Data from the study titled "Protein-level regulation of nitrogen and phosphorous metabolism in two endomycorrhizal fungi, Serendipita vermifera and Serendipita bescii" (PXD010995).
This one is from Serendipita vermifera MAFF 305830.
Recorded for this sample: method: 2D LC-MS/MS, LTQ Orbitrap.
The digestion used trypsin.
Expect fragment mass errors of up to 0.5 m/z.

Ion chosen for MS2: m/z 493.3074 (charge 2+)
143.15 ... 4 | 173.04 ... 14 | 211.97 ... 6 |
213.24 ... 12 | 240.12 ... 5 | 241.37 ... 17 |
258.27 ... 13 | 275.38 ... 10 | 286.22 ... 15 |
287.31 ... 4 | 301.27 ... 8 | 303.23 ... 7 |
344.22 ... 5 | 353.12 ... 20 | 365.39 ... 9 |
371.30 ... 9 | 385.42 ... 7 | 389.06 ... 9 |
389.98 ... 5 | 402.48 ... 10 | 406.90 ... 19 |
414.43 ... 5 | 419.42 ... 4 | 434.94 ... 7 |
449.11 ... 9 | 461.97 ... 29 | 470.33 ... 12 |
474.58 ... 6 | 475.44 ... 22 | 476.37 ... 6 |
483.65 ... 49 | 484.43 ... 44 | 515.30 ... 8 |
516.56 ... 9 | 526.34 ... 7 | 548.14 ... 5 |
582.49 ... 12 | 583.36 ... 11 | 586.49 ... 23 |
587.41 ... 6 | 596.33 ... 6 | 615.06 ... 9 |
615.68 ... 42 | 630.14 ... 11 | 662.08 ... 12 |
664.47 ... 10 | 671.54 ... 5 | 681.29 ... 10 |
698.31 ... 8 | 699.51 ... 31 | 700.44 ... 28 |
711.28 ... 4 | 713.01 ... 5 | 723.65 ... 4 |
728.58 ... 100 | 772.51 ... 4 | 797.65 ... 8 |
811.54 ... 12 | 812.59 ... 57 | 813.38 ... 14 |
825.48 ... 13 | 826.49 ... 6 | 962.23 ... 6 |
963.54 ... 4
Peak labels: 275.38 is y3, 516.56 is y5, 615.68 is y6, 728.58 is y7, 258.27 is b2, 371.30 is b3, 470.33 is b4, 797.65 is y8-H2O, 240.12 is b2-H2O, 353.12 is b3-H2O, 143.15 is a1
Proposed sequence: (+57.02)-LSIVIQGAK, probability 0.50
Observed mass: 984.600 Da